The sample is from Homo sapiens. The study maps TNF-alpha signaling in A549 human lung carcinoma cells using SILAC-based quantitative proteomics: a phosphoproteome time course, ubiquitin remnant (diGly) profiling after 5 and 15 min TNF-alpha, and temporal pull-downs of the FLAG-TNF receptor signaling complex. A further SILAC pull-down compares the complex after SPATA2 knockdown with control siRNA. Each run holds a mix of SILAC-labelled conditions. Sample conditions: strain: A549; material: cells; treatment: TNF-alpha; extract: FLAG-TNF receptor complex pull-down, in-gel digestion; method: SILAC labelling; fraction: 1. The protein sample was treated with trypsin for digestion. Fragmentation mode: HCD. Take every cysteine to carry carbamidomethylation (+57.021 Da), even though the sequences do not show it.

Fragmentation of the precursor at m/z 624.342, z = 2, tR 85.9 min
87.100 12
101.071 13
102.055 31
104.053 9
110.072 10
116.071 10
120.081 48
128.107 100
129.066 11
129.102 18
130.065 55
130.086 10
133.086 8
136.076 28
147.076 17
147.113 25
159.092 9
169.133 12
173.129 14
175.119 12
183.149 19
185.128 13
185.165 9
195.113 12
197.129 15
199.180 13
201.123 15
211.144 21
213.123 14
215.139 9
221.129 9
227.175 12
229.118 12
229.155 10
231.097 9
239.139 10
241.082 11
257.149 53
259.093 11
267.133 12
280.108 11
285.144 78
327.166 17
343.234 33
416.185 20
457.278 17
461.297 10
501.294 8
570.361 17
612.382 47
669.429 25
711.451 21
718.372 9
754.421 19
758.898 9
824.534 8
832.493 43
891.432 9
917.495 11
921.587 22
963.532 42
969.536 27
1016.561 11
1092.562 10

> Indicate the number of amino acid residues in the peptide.
The peptide has 10 residues.

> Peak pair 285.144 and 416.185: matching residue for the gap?
Delta = 131.041; match: methionine (M) (residue mass 131.040).

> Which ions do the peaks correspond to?
147.113 y1
343.234 y3
457.278 y4
570.361 y5
669.429 y6
832.493 y7
963.532 y8
285.144 b2
416.185 b3
129.102 y1-H2O
130.086 y1-NH3
229.155 y2-NH3
267.133 b2-H2O
128.107 a1
257.149 a2
169.133 internal-PV-CO
197.129 internal-PV
102.055 imm. E
104.053 imm. M
136.076 imm. Y

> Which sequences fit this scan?
- [Acetyl]-LEMYVLNPVK [99%]

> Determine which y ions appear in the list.
y1, y3, y4, y5, y6, y7 and y8.